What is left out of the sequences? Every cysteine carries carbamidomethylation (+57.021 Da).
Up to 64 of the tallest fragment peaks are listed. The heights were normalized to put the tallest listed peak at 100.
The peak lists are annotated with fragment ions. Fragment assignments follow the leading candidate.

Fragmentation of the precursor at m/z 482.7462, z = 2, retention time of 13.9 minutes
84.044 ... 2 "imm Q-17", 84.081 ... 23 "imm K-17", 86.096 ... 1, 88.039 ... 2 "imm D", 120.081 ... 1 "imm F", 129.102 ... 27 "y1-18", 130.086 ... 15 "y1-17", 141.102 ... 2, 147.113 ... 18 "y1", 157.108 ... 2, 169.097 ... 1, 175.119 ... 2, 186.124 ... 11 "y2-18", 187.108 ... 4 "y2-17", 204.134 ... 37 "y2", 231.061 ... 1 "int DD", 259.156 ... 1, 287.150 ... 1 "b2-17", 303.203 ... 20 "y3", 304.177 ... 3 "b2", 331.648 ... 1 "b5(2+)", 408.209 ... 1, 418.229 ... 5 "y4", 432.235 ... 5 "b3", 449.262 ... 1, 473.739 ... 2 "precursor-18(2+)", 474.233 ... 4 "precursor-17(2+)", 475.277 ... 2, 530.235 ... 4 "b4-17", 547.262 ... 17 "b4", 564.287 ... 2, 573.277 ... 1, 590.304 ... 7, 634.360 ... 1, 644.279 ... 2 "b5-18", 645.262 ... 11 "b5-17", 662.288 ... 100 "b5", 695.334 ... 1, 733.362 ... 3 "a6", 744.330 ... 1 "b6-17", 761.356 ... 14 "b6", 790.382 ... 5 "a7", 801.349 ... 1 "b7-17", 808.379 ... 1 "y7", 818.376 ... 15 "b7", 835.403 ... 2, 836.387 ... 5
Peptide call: RFQDDVGK
Certainty: confident, 99%
Modifications: none
From protein: Translation initiation factor IF-3 (KIW84_040294, A0A9D5APJ7)
Position in protein: 208-215
Taxon: Pisum sativum
Measured neutral mass: 963.478 Da
Stretches of unproven order: none

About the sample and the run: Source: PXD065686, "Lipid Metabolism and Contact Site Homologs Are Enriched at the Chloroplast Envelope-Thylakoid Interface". The material is from Lathyrus oleraceus. Recorded for this sample: material: chloroplast membrane fraction; extract: sucrose gradient membrane fraction, in-gel tryptic digest. Digest: trypsin. Measured on Orbitrap Eclipse.